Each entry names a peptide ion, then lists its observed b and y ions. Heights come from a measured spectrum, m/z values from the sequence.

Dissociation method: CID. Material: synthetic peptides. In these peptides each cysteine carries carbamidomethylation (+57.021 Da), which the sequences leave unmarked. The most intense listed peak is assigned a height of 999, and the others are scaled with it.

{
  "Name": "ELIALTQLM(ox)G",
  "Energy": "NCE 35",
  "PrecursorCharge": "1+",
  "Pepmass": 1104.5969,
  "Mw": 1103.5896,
  "peakList": [[336.159,70,"y3"],[427.255,40,"b4"],[464.217,140,"y4"],[540.339,70,"b5"],[565.265,220,"y5"],[641.387,100,"b6"],[678.349,160,"y6"],[749.386,340,"y7"],[769.445,579,"b7"],[862.470,120,"y8"],[882.529,909,"b8"],[975.554,180,"y9"],[1029.565,999,"b9"]]
}

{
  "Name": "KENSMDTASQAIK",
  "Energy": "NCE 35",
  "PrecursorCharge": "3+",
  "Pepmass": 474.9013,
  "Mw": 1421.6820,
  "peakList": [[147.113,100,"y1"],[230.114,10,"b4^2"],[258.145,30,"b2"],[260.197,120,"y2"],[273.666,80,"y5^2"],[295.634,30,"b5^2"],[309.184,140,"y6^2"],[331.234,110,"y3"],[353.147,160,"b6^2"],[359.708,180,"y7^2"],[372.188,110,"b3"],[403.671,430,"b7^2"],[417.222,140,"y8^2"],[439.190,430,"b8^2"],[459.293,340,"y4"],[482.706,30,"b9^2"],[526.258,60,"y10^2"],[546.325,999,"y5"],[582.253,200,"b11^2"],[583.280,130,"y11^2"],[590.260,160,"b5"],[617.362,330,"y6"],[638.796,519,"b12^2"],[647.801,70,"y12^2"],[705.287,170,"b6"],[718.409,60,"y7"],[806.335,100,"b7"],[833.436,20,"y8"],[877.372,20,"b8"]]
}

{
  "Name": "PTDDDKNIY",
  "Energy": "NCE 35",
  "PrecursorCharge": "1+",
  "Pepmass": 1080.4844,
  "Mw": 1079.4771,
  "peakList": [[429.162,30,"b4"],[537.303,30,"y4"],[544.189,70,"b5"],[652.330,40,"y5"],[672.284,190,"b6"],[767.357,40,"y6"],[786.326,60,"b7"],[882.384,150,"y7"],[899.411,999,"b8"]]
}

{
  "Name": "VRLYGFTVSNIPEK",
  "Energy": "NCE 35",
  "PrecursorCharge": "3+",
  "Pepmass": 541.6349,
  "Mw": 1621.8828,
  "peakList": [[185.134,20,"b3^2"],[243.650,10,"y4^2"],[276.155,10,"y2"],[295.176,10,"b5^2"],[300.671,20,"y5^2"],[344.187,60,"y6^2"],[368.711,70,"b6^2"],[369.261,40,"b3"],[373.208,539,"y3"],[393.721,300,"y7^2"],[419.235,340,"b7^2"],[444.245,210,"y8^2"],[468.769,699,"b8^2"],[486.292,140,"y4"],[512.285,250,"b9^2"],[517.779,30,"y9^2"],[532.324,170,"b4"],[569.306,160,"b10^2"],[589.346,20,"b5"],[600.335,200,"y5"],[625.848,869,"b11^2"],[627.822,30,"y11^2"],[674.375,60,"b12^2"],[684.364,180,"y12^2"],[687.367,999,"y6"],[736.414,140,"b6"],[738.896,90,"b13^2"],[786.436,240,"y7"],[837.462,210,"b7"],[887.483,40,"y8"],[936.530,40,"b8"]]
}

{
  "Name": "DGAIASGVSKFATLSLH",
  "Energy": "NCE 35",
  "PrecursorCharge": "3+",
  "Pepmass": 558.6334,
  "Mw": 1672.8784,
  "peakList": [[173.056,70,"b2"],[244.093,340,"b3"],[269.161,20,"y2"],[285.666,30,"y5^2"],[321.184,30,"y6^2"],[356.193,110,"y3"],[357.177,320,"b4"],[394.719,30,"y7^2"],[428.214,100,"b5"],[443.735,210,"b10^2"],[458.766,80,"y8^2"],[469.277,130,"y4"],[502.282,70,"y9^2"],[515.246,110,"b6"],[517.269,240,"b11^2"],[551.816,20,"y10^2"],[570.325,270,"y5"],[572.267,30,"b7"],[580.327,150,"y11^2"],[603.312,140,"b13^2"],[623.843,190,"y12^2"],[641.362,190,"y6"],[659.362,879,"y13^2"],[659.854,999,"b14^2"],[671.336,80,"b8"],[703.370,60,"b15^2"],[715.904,509,"y14^2"],[751.422,100,"y15^2"],[758.368,70,"b9"],[759.912,50,"b16^2"],[788.430,100,"y7"],[886.463,70,"b10"],[1033.531,30,"b11"],[1104.568,20,"b12"]]
}

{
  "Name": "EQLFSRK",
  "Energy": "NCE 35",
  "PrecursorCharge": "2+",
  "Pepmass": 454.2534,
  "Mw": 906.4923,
  "peakList": [[258.108,285,"b2"],[325.703,285,"y5^2"],[381.201,285,"b6^2"],[390.246,856,"y3"],[537.314,856,"y4"],[650.398,999,"y5"],[761.394,143,"b6"]]
}

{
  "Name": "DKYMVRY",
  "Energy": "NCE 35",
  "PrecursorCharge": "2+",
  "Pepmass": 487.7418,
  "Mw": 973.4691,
  "peakList": [[182.081,40,"y1"],[244.129,150,"b2"],[338.182,60,"y2"],[397.205,170,"b6^2"],[407.193,190,"b3"],[430.228,509,"y6^2"],[437.251,120,"y3"],[538.233,50,"b4"],[568.291,470,"y4"],[637.301,30,"b5"],[731.354,999,"y5"],[793.403,30,"b6"]]
}

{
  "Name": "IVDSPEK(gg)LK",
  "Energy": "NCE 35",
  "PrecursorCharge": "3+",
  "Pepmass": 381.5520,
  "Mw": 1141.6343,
  "peakList": [[130.602,20,"y2^2"],[147.113,40,"y1"],[213.160,220,"b2"],[251.671,60,"y3^2"],[260.197,110,"y2"],[316.192,10,"y4^2"],[328.187,30,"b3"],[364.719,549,"y5^2"],[408.235,110,"y6^2"],[415.219,90,"b4"],[442.230,40,"b7^2"],[465.748,999,"y7^2"],[498.772,20,"b8^2"],[502.335,360,"y3"],[512.271,50,"b5"],[515.282,549,"y8^2"],[631.377,30,"y4"],[641.314,70,"b6"],[728.430,80,"y5"],[815.462,10,"y6"]]
}